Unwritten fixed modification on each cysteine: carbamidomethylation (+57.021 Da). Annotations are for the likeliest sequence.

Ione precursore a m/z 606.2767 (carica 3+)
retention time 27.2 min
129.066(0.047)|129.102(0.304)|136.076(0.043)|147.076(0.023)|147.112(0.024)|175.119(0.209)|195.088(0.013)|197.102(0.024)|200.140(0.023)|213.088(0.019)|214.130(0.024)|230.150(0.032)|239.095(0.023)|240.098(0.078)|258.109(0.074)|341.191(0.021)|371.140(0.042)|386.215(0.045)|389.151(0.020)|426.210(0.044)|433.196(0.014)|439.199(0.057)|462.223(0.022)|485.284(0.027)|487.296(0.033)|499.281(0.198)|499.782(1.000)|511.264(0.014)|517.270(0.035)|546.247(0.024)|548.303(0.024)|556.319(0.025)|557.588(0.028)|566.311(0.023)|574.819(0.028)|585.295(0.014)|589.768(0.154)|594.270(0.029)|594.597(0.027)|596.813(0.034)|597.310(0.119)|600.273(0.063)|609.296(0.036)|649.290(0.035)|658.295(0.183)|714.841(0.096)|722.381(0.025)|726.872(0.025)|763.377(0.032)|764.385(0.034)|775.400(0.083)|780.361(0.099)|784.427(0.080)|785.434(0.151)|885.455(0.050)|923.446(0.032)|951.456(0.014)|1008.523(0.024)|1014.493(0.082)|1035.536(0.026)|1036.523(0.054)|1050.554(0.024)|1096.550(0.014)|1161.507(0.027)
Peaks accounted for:
175.119	y_1 +R
546.247	y_8²⁺
589.768	y_9²⁺ +S
658.295	y_10²⁺ +H
714.841	y_11²⁺ +L
780.361	y_12²⁺ +M
258.109	b_2 +EQ
389.151	b_3 +M
1161.507	y_9-NH3
649.290	y_10-H2O²⁺
240.098	b_2-H2O
371.140	b_3-H2O
600.273	parent-H2O³⁺
136.076	immonium Y
What it could be:
* EQMLHSMTYSYRDR	0.90
Molecular formula: C76H117N23O25S2
Calculated monoisotopic mass: 1815.8032 Da
Bond coverage: 6 of 13
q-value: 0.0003
Precursor neutral mass: 1815.808 Da
Order taken from the database: E1-Q2, M7-D13

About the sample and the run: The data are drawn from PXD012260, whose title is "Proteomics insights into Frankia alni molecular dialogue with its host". Species sampled: Frankia alni ACN14a. Experimental condition: strain: ACN14a. Protein cleavage by trypsin. Spectra were acquired on Q Exactive.